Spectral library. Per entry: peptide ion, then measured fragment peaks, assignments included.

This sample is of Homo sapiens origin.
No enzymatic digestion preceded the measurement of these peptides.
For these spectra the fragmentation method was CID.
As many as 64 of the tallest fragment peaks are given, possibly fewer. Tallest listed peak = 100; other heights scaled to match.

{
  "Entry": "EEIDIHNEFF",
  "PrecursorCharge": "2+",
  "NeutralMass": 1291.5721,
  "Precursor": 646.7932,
  "mass_to_charge": [259.093, 269.186, 313.155, 354.166, 378.178, 390.280, 408.289, 413.276, 414.279, 426.299, 429.213, 432.249, 446.241, 457.274, 461.309, 469.193, 478.316, 479.321, 480.333, 481.714, 489.271, 496.314, 497.317, 507.711, 515.256, 515.326, 528.221, 532.245, 532.739, 541.252, 542.295, 543.258, 546.293, 550.257, 555.248, 557.341, 561.267, 564.254, 575.352, 582.277, 592.349, 593.363, 610.361, 611.374, 614.601, 628.369, 628.416, 628.779, 629.333, 629.382, 693.300, 737.345, 756.330, 806.383, 833.379, 868.963, 921.411, 962.422, 980.434, 1014.416, 1034.494, 1092.468, 1109.491, 1127.502],
  "intensity": [1, 2, 8, 2, 2, 3, 2, 2, 4, 1, 2, 2, 1, 3, 3, 4, 2, 7, 2, 4, 1, 1, 6, 2, 2, 4, 2, 1, 1, 2, 2, 3, 2, 9, 5, 32, 4, 13, 18, 3, 1, 47, 4, 100, 2, 19, 3, 2, 9, 12, 8, 2, 2, 3, 2, 2, 9, 30, 10, 6, 5, 2, 38, 10],
  "ion": ["b(2)", "", "y(2)", "b(3)-H2O", "", "", "", "", "", "", "", "", "", "", "", "b(4)-H2O", "", "", "", "b(8)-H2O²⁺", "", "", "", "", "", "", "int HNEF", "", "", "", "", "", "", "", "b(9)-H2O²⁺", "", "", "b(9)²⁺", "", "y(9)²⁺", "", "", "", "", "", "", "", "", "", "", "y(5)", "b(6)", "", "y(6)", "b(7)-H2O", "", "y(7)", "b(8)-H2O", "b(8)", "", "y(8)", "", "b(9)-H2O", "b(9)"]
}
Estimated probability: 99%

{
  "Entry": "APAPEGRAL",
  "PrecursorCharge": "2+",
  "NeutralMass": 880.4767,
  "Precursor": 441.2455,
  "mass_to_charge": [141.102, 151.130, 151.137, 169.097, 171.076, 178.244, 212.139, 229.155, 240.134, 254.160, 298.139, 315.156, 321.682, 348.194, 348.706, 357.201, 359.028, 367.190, 375.206, 375.700, 377.194, 383.714, 384.214, 384.703, 388.227, 392.720, 405.234, 405.727, 411.224, 414.202, 414.499, 416.263, 418.178, 418.242, 418.703, 420.138, 420.472, 423.237, 423.271, 423.728, 424.224, 458.808, 459.781, 466.228, 527.289, 532.263, 545.304, 595.307, 600.347, 629.326, 642.357, 652.352, 687.380, 712.412, 713.394, 734.914, 766.434, 784.434, 875.334],
  "intensity": [7, 3, 2, 21, 1, 5, 1, 4, 27, 2, 1, 1, 44, 1, 26, 41, 1, 2, 1, 3, 1, 1, 2, 3, 1, 12, 5, 24, 1, 1, 1, 8, 1, 3, 2, 3, 3, 1, 2, 1, 1, 2, 2, 2, 1, 1, 7, 2, 2, 2, 100, 7, 5, 3, 27, 1, 1, 6, 1],
  "ion": ["a(2)", "", "", "b(2)", "", "", "a(3)", "", "b(3)", "", "int APE", "", "y(6)²⁺", "y(7)-H2O²⁺", "", "y(7)²⁺", "", "", "", "b(8)²⁺", "", "", "", "", "", "", "", "y(8)²⁺", "", "", "", "y(4)", "", "", "", "", "", "", "", "", "", "", "", "b(5)", "y(5)-H2O", "", "y(5)", "", "", "", "y(6)", "", "", "", "y(7)", "", "", "", ""]
}
Estimated probability: 99%

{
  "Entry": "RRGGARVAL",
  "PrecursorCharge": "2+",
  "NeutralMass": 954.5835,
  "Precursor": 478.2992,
  "mass_to_charge": [151.136, 157.108, 178.246, 271.188, 279.157, 296.183, 306.688, 313.210, 319.186, 327.699, 343.707, 360.207, 368.720, 370.724, 371.120, 377.233, 377.724, 391.739, 392.234, 395.725, 396.220, 399.247, 400.249, 404.238, 404.732, 412.749, 413.244, 416.707, 421.757, 431.257, 434.285, 439.770, 440.264, 441.514, 441.763, 445.769, 446.017, 446.270, 447.278, 448.283, 448.777, 452.268, 452.762, 455.790, 457.289, 460.781, 461.274, 462.062, 462.264, 462.463, 470.287, 532.051, 547.801, 548.051, 551.330, 565.562, 565.809, 586.368, 643.390, 719.409, 780.449, 782.466, 799.492, 879.514],
  "intensity": [2, 2, 3, 5, 4, 7, 6, 4, 7, 5, 6, 3, 2, 2, 6, 3, 2, 8, 5, 5, 2, 4, 76, 12, 12, 26, 58, 3, 57, 17, 5, 7, 8, 3, 3, 2, 3, 2, 3, 22, 22, 15, 15, 25, 100, 54, 71, 5, 8, 3, 4, 2, 5, 5, 2, 4, 6, 4, 39, 3, 2, 2, 8, 4],
  "ion": ["", "", "", "", "", "b(2)-NH3", "", "b(2)", "b(6)-NH3²⁺", "b(6)²⁺", "", "", "b(7)-NH3²⁺", "", "", "b(7)²⁺", "", "y(8)-NH3²⁺", "", "", "", "", "y(8)²⁺", "b(8)-NH3²⁺", "", "b(8)²⁺", "", "", "", "", "", "", "", "", "", "", "", "", "", "", "", "", "", "", "", "", "", "", "", "", "", "", "", "", "", "", "", "y(6)", "y(7)", "", "", "y(8)-NH3", "y(8)", ""]
}
Estimated probability: 98%

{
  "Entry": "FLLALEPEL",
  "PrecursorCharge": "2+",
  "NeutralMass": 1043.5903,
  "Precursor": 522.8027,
  "mass_to_charge": [227.103, 243.134, 261.144, 261.160, 358.197, 374.244, 445.281, 469.229, 487.240, 530.371, 558.365, 600.325, 671.362, 687.409, 784.446, 913.504],
  "intensity": [2, 1, 2, 1, 43, 2, 6, 7, 97, 5, 100, 4, 3, 48, 1, 6],
  "ion": ["int EP", "y(2)-H2O", "y(2)", "b(2)", "y(3)", "b(3)", "b(4)", "y(4)-H2O", "y(4)", "a(5)", "b(5)", "y(5)", "y(6)", "b(6)", "", "b(8)"]
}
Estimated probability: 99%